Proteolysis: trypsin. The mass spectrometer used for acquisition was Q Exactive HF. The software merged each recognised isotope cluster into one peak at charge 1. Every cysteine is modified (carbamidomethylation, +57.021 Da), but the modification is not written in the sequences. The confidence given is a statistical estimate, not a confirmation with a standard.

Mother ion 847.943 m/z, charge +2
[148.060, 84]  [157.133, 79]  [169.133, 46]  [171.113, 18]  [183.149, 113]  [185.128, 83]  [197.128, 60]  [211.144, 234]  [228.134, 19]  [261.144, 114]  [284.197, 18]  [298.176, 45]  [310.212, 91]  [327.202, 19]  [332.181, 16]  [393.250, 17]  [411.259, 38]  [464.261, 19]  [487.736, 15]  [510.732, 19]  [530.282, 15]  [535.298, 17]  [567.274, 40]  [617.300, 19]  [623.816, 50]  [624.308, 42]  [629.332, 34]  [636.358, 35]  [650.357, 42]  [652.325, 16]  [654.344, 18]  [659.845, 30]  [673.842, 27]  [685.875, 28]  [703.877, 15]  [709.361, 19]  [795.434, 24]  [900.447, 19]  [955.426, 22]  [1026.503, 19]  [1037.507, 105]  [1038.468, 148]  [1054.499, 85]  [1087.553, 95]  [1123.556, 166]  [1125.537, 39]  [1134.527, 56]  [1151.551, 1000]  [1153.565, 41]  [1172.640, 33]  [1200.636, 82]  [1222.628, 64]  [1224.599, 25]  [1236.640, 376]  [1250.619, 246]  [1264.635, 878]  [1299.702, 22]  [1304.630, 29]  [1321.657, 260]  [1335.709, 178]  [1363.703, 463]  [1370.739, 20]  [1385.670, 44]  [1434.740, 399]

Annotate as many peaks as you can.
ion	m/z
y1 +E	148.06
y2 +I	261.14
y3 +A	332.18
y7	795.43
y12	1385.67
b2 +LP	211.14
b3 +V	310.21
b4 +T	411.26
b6 +NE	654.34
b8 +M[Oxidation]V	900.45
b9 +H	1037.51
b10 +N	1151.55
b11 +L	1264.64
b12 +V	1363.70
b13 +A	1434.74
y10-NH3	1153.57
b4-H2O	393.25
b10-CH4SO	1087.55
b10-NH3	1134.53
b10-H2O^2+	567.27
b11-CH4SO	1200.64
b11-H2O^2+	623.82
b11-NH3^2+	624.31
b12-CH4SO	1299.70
b12-NH3^2+	673.84
b13-CH4SO	1370.74
b13-NH3^2+	709.36
a2	183.15
a10	1123.56
a11	1236.64
a12	1335.71
int AI-CO	157.13
int PV-CO	169.13
int VA	171.11
int AI	185.13
int PV	197.13
int NL	228.13
int LVA	284.20
int PVT	298.18
int NLV	327.20
int VHNL	464.26

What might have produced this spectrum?
LPVTNEM[Oxidation]VHNLVAIE
Conf.: 99%
Next best: -

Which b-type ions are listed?
b2, b3, b4, b6, b8, b9, b10, b11, b12 and b13.

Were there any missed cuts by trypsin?
No.

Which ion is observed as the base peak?
The signal at m/z 1151.551 corresponds to b10, namely the first 10 residues (LPVTNEMVHN), charge 1+.

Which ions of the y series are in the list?
y1, y2, y3, y7 and y12.